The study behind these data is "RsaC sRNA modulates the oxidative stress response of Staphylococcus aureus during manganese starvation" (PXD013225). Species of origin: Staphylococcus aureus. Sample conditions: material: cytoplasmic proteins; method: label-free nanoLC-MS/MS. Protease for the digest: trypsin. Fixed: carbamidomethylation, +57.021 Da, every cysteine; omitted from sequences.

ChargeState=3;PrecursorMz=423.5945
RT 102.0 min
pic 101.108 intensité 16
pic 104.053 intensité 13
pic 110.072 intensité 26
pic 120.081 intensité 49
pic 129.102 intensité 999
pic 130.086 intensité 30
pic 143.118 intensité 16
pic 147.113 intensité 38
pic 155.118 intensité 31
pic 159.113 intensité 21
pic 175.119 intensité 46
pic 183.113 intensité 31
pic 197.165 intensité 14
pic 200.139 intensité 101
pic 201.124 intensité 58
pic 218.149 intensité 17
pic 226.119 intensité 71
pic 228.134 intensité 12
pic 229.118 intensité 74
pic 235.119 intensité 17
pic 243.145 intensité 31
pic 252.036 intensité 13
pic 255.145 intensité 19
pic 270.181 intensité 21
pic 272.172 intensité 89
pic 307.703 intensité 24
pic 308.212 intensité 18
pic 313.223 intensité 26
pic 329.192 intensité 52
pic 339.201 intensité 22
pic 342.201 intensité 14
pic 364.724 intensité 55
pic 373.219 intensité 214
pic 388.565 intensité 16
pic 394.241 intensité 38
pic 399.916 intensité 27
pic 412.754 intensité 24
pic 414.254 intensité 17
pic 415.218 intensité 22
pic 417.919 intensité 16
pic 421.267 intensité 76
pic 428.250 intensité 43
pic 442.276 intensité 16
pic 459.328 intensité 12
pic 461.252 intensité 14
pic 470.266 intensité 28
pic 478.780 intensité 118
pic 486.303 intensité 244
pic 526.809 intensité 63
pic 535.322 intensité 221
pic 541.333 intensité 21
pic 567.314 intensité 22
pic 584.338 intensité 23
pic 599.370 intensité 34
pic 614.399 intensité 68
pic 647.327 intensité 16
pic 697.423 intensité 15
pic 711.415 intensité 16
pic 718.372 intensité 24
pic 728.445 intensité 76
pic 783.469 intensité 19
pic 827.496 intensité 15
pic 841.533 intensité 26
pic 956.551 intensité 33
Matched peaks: imm. K (101.11), y1 (175.12), b2-NH3 (183.11), b2 (200.14), internal ID-CO (201.12), internal IN (228.13), internal ID (229.12), internal NK (243.15), y2-NH3 (255.15), y2 (272.17), y5²⁺ (307.70), b3 (313.22), internal IDI (342.20), y6²⁺ (364.72), y3 (373.22), y10³⁺ (399.92), y7-NH3²⁺ (412.75), prec-NH3³⁺ (417.92), y7²⁺ (421.27), b4 (428.25), y8-NH3²⁺ (470.27), y8²⁺ (478.78), y4 (486.30), y9-NH3²⁺ (526.81), y9²⁺ (535.32), b5 (541.33), y10²⁺ (599.37), y5 (614.40), y6-NH3 (711.42), y6 (728.45), b7 (783.47), y7 (841.53), y8 (956.55)
Matches:
  AKIDINKITPR - 0.99
Mods: none; Monoisotopic mass: 1267.7612 Da; Error: +0.4 ppm; Share of listed intensity explained: 53%; Bond coverage: 10 of 10; Source protein: Formate--tetrahydrofolate ligase (fhs, Q99TD2); Order taken from the database: none